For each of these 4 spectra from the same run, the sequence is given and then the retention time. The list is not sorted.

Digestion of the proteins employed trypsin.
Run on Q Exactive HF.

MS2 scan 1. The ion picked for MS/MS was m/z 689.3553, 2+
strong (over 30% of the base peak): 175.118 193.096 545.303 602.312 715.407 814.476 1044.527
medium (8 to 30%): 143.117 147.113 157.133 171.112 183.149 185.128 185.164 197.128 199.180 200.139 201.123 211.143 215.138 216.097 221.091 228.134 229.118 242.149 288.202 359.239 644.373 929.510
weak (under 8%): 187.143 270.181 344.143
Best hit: GYLDDVAVADAIR [99%]
Ions assigned: 143.12 [VA-CO internal], 157.13 [AI-CO internal], 171.11 [VA internal], 175.12 [y1], 185.13 [AI internal], 193.10 [a2], 201.12 [LD-CO internal], 221.09 [b2], 229.12 [LD internal], 242.15 [AVA internal], 270.18 [VAV internal], 288.20 [y2], 344.14 [LDD internal], 359.24 [y3], 545.30 [y5], 644.37 [y6], 715.41 [y7], 814.48 [y8], 929.51 [y9], 1044.53 [y10]
RT: 56.1 min

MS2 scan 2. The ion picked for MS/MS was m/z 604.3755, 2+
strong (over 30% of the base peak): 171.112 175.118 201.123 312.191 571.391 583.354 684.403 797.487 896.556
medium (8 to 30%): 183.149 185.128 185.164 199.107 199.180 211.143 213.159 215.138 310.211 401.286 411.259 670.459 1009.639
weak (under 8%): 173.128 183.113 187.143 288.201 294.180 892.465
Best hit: TPLVLTPTLPR [99%]
Ions assigned: 171.11 [a2], 175.12 [y1], 183.15 [PL-CO internal], 185.16 [LV-CO internal], 187.14 [LT-CO internal], 199.11 [b2], 211.14 [PL internal], 213.16 [LV internal], 215.14 [LT internal], 294.18 [b3-H2O], 310.21 [PLV internal], 312.19 [b3], 411.26 [b4], 583.35 [y5], 684.40 [y6], 797.49 [y7], 896.56 [y8], 1009.64 [y9]
RT: 56.9 min

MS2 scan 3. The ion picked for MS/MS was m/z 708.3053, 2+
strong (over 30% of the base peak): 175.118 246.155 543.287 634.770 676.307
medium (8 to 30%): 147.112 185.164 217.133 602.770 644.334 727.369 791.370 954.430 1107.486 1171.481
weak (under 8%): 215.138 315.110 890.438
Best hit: FPGC[Carbamidomethyl]YM[Oxidation]TPAEAR [99%]
Ions assigned: 175.12 [y1], 217.13 [a2], 246.16 [y2], 315.11 [PGC[Carbamidomethyl] internal], 543.29 [y5], 602.77 [y11-CH4SO(2+)], 634.77 [y11(2+)], 644.33 [y6], 676.31 [parent-CH4SO(2+)], 727.37 [y7-CH4SO], 791.37 [y7], 890.44 [y8-CH4SO], 954.43 [y8], 1107.49 [y10-CH4SO], 1171.48 [y10]
RT: 30.1 min

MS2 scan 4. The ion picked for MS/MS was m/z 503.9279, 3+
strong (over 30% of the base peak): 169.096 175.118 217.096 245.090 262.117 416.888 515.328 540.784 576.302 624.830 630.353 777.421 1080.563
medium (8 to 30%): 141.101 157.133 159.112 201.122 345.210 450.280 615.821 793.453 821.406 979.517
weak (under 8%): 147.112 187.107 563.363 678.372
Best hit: FNPATGETEIFKR [99%]
Ions assigned: 141.10 [PA-CO internal], 169.10 [PA internal], 175.12 [y1], 245.09 [b2-NH3], 262.12 [b2], 416.89 [y11(3+)], 450.28 [y3], 540.78 [y9(2+)], 563.36 [y4], 576.30 [y10(2+)], 615.82 [y11-H2O(2+)], 624.83 [y11(2+)], 793.45 [y6], 979.52 [y8], 1080.56 [y9]
RT: 39.3 min